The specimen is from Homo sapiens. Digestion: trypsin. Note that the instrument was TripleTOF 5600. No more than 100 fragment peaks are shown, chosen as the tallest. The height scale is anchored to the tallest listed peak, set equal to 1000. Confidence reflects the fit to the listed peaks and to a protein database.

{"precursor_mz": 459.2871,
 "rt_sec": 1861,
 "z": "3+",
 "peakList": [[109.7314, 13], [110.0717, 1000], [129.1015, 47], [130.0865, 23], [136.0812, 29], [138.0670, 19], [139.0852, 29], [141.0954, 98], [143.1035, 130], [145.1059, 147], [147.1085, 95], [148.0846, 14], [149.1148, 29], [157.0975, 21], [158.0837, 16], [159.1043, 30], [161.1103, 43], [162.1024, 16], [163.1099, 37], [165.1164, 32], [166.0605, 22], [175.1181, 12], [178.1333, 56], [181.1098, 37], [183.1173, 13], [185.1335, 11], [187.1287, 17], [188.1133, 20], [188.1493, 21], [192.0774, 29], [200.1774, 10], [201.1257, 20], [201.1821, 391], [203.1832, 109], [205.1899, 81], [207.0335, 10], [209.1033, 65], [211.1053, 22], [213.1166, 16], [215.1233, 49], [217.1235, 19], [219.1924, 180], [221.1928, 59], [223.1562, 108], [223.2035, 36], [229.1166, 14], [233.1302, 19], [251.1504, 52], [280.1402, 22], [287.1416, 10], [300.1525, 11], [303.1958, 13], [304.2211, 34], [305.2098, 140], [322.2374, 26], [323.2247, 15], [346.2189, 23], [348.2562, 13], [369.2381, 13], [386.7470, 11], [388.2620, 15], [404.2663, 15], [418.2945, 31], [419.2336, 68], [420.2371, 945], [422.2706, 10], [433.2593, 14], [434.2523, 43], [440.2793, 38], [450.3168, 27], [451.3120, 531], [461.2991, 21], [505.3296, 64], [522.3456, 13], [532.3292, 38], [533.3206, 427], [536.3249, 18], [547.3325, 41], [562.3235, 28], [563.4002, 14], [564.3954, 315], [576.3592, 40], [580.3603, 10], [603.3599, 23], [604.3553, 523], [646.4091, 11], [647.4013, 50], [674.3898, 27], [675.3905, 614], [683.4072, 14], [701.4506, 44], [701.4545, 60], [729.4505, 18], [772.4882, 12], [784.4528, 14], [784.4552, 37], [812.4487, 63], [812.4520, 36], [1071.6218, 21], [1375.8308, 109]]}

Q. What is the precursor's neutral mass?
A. 1374.839 Da, found by subtracting 1.00728 from the m/z and multiplying the difference by 3.

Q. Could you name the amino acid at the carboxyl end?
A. Lysine, i.e. K.

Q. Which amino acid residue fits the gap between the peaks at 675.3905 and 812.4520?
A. The gap equals 137.0615 and corresponds to histidine (H), which has a residue mass of 137.0589.

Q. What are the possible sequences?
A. [+304.2054]-DIAAHIK[+304.2054] (prob. 0.99)

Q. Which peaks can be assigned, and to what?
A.
ion	m/z
y1 +K[+304.2054]	451.3120
y2 +I	564.3954
y3 +H	701.4545
y4 +A	772.4882
y4 2+	386.7470
y5 2+ +A	422.2706
b1 +[+304.2054]-D	420.2371
b2 +I	533.3206
b3 +A	604.3553
b4 +A	675.3905
b5 +H	812.4520
a2	505.3296
a3	576.3592
a4	647.4013
a5	784.4552
prec	1375.8308
int(AH)	209.1033
int(AAH)	280.1402
imm. H	110.0717
tag ion	305.2098

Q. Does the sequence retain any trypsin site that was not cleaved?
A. No missed sites.

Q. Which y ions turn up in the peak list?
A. y1, y2, y3, y4 and y5.